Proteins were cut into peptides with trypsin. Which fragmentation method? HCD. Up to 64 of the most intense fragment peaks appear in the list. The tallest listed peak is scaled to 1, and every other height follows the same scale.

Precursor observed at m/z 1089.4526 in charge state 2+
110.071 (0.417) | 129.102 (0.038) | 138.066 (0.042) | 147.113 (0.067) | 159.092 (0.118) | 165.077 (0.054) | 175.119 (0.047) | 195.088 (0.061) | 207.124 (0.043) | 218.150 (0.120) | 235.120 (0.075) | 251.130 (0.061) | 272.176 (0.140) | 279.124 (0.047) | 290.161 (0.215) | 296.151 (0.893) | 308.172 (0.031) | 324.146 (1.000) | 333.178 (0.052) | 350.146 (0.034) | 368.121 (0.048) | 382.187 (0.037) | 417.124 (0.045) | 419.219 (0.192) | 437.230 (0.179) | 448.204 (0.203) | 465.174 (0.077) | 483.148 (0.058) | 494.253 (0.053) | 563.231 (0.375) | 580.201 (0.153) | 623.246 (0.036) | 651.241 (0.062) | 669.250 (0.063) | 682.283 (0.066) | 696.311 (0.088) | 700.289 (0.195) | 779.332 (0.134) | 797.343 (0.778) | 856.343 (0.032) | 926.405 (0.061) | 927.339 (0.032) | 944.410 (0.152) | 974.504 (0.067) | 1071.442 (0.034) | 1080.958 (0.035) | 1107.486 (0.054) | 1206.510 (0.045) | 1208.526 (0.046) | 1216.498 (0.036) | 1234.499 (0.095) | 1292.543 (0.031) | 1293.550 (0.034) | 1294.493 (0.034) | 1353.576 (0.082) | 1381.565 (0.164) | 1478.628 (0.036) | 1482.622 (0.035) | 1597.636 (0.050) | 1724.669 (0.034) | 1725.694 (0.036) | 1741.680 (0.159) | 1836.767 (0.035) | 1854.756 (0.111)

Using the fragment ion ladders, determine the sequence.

With a charge of 2+, the precursor at m/z 1089.4526 amounts to 2176.891 Da as a neutral molecule.

Stepping through the y ions from the C-terminus, beginning from water plus a proton (19.018):
y1 147.113: +128.095 = K
y2 218.150: +71.037 = A
y3 333.178: +115.028 = D
y4 448.204: +115.026 = D
y5 563.231: +115.027 = tentatively D
y6 700.289: +137.058 = H
y7 797.343: +97.054 = P
y8 944.410: +147.067 = F
y9 1107.486: +163.076 = Y
y10 1208.526: +101.040 = T
y ion 1597.636: +389.110 = a gap, not read here
y ion 1741.680: +144.044 = a mass that would fit G + S
y ion 1854.756: +113.076 = L/I
Remaining mass between the last y ion and MH+: 323.14 = a mass that would fit H + W

b ladder, starting at 1.007 for a proton, read from the N-terminus:
b2 324.146: +323.139 = a mass that would fit H + W
b3 437.230: +113.084 = L/I
b4 494.253: +57.023 = G
b6 696.311: +202.058 = a mass that would fit A + M, or D + S
b7 856.343: +160.032 = C(+57.02)
b9 1071.442: +215.099 = a mass that would fit N + T, or Q + S
b10 1234.499: +163.057 = Y
b11 1381.565: +147.066 = F
b12 1478.628: +97.063 = P

b 494.253 plus y 1597.636 differs from the neutral mass plus two protons by 87.02 = S
b 696.311 plus y 1597.636 differs from the neutral mass plus two protons by 115.04 = D
b 856.343 plus y 1208.526 differs from the neutral mass plus two protons by 114.04 = N

So far the sequence reads <gap 323.139>LGSDC[+57.0215]NTYFPH<gap 115.027>DDAK, with masses in place of the unread parts. Read L as L or I.

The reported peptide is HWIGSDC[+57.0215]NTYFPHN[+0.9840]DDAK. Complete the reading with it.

323.139 = HW (calculated 323.138)
115.027 = N[+0.9840] (calculated 115.027)
The peptide's calculated mass is 2176.891 Da.

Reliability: 99%
Interpreted peaks: 110.071 imm(H), 129.102 y1-18, 147.113 y1, 159.092 imm(W), 207.124 int. PH-28, 218.150 y2, 235.120 int. PH, 296.151 a2, 324.146 b2, 333.178 y3, 350.146 int. PHN[+0.9840], 368.121 int. HN[+0.9840]D, 382.187 int. FPH, 417.124 int. N[+0.9840]DDA, 419.219 b3-18, 437.230 b3, 448.204 y4, 465.174 int. PHN[+0.9840]D, 483.148 int. HN[+0.9840]DD, 494.253 b4, 563.231 y5, 580.201 int. PHN[+0.9840]DD, 651.241 int. PHN[+0.9840]DDA, 682.283 y6-18, 696.311 b6, 700.289 y6, 779.332 y7-18, 797.343 y7, 856.343 b7, 926.405 y8-18, 944.410 y8, 1071.442 b9, 1107.486 y9, 1206.510 a10, 1208.526 y10, 1216.498 b10-18, 1234.499 b10, 1353.576 a11, 1381.565 b11, 1478.628 b12, 1597.636 y13, 1724.669 y15-17, 1741.680 y15, 1836.767 y16-18, 1854.756 y16